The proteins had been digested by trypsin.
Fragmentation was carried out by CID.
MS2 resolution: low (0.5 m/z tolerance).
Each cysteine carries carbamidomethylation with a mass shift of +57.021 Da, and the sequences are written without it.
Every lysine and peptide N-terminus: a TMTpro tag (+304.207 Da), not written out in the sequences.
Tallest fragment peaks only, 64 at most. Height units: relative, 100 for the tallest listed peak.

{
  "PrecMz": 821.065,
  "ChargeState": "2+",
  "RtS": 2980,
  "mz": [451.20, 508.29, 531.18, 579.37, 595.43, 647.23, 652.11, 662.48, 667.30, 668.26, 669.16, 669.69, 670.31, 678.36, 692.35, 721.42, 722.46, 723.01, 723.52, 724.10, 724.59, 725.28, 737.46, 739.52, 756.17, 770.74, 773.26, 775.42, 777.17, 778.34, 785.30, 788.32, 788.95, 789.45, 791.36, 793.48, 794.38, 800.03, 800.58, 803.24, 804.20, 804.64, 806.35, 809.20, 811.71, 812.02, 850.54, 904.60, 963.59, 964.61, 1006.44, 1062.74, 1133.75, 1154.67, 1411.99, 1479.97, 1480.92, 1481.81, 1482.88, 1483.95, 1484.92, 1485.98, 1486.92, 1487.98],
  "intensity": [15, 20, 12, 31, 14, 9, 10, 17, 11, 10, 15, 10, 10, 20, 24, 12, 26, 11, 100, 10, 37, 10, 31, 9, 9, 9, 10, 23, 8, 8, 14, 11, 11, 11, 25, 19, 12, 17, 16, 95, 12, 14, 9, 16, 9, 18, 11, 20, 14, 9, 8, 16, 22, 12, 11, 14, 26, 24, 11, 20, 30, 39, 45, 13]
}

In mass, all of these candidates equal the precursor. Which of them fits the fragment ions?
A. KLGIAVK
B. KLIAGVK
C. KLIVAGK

C (KLIVAGK). Count of matched b and y ions: 6 for A, 8 for B and 12 for C.

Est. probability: 99%
Interpreted peaks:
y1: 451.20
y2: 508.29
y3: 579.37
y4: 678.36
y5: 791.36
y6: 904.60
b1: 737.46
b2: 850.54
b3: 963.59
b4: 1062.74
b5: 1133.75
p-H2O++: 812.02
b3 13C: 964.61